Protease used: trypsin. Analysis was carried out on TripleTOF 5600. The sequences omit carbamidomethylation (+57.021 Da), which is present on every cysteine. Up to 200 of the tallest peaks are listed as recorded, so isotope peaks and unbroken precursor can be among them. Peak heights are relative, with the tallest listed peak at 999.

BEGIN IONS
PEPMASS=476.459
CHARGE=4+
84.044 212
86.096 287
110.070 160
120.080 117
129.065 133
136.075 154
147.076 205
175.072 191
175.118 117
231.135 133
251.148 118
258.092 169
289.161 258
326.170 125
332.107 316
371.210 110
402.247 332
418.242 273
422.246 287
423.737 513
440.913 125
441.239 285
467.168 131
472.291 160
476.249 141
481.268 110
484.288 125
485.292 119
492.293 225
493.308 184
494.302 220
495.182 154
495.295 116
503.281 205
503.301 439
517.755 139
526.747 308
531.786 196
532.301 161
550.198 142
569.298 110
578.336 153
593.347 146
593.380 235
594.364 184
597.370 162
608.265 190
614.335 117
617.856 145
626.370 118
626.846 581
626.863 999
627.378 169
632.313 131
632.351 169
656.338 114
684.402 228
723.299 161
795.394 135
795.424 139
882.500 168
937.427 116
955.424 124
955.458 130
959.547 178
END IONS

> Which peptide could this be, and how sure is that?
{"TDDYLDQPCYETINR": "99%"}

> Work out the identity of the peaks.
Imm-E-H2O 84.044, Imm-L/I 86.096, Imm-Y 136.075, y1 175.118, y2 289.161, b3 332.107, y3 402.247, b4 495.182, y4 503.301, y8^2 526.747, internal-PCYE 550.198, b5 608.265, y5-H2O 614.335, y6 795.394, y7-H2O 937.427, y7 955.424

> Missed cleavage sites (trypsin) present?
None.

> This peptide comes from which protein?
Rab GDP dissociation inhibitor beta (GDI2, P50395), residues 194 to 208.